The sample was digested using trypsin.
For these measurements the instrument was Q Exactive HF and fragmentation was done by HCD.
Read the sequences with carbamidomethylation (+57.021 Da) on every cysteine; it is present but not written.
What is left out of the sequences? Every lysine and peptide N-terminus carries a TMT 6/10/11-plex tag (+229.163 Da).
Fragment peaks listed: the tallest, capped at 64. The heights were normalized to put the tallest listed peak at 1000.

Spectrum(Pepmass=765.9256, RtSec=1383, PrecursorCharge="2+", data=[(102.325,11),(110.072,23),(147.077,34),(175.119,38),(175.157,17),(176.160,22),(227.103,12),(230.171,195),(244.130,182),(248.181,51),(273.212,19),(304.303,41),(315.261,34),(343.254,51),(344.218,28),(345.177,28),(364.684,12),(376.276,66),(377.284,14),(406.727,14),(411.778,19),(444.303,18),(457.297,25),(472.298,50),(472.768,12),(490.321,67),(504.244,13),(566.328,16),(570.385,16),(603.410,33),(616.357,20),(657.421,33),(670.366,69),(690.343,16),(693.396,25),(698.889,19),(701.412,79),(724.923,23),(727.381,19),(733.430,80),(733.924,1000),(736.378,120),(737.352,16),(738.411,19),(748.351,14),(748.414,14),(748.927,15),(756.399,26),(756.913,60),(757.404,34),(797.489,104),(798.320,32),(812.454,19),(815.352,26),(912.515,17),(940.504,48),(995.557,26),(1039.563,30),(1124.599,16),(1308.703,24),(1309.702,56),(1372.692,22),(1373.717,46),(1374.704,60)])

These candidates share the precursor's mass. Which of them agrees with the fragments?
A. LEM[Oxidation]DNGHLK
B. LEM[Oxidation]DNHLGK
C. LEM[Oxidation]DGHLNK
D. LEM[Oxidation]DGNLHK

Select C (LEM[Oxidation]DGHLNK).

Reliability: confident, 99%
Fragment ions: 376.276 = y1, 490.321 = y2, 603.410 = y3, 797.489 = y5, 912.515 = y6, 343.254 = b1, 472.298 = b2, 995.557 = y7-CH4SO, 1124.599 = y8-CH4SO, 670.366 = b4-CH4SO, 727.381 = b5-CH4SO, 315.261 = a1, 444.303 = a2, 733.924 = p-CH4SO^2, 756.913 = p-H2O^2, 757.404 = p-NH3^2, 110.072 = immonium H, 230.171 = tag ion